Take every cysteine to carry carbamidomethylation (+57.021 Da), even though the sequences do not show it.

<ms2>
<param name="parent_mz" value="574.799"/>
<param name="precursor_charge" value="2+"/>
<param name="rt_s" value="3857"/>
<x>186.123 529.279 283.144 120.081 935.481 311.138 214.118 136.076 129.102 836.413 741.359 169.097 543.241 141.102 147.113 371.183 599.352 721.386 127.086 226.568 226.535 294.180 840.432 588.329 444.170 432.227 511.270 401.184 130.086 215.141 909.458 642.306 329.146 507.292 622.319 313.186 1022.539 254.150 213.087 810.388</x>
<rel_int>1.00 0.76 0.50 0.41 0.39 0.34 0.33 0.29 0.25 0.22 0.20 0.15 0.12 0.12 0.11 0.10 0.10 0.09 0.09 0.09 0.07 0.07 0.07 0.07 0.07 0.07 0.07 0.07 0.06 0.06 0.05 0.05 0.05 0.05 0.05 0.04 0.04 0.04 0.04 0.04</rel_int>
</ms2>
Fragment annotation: 147.11 [y1], 294.18 [y2], 507.29 [y4], 622.32 [y5], 721.39 [y6], 836.41 [y7], 935.48 [y8], 214.12 [b2], 313.19 [b3], 642.31 [b6], 129.10 [y1-H2O], 130.09 [y1-NH3], 186.12 [a2], 329.15 [internal VDN], 444.17 [internal DVDN], 120.08 [imm. F]
Candidate sequences: {"NVVDVDNVFK": "confident, 99%"}
Modifications: none; Elemental formula: C51H81N13O17; Monoisotopic mass: 1147.5873 Da; Bond coverage: 7 of 9; Source protein: 2-oxoacid:ferredoxin oxidoreductase, gamma subunit (Ferpe_0351, H9UAE9); Residues: 140-149; Species: Fervidobacterium pennivorans

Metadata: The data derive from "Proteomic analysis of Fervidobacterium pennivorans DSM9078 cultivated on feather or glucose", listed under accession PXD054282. Source organism: Fervidobacterium pennivorans DSM 9078. Proteins were subjected to digestion with trypsin. Spectra from Orbitrap Exploris 480.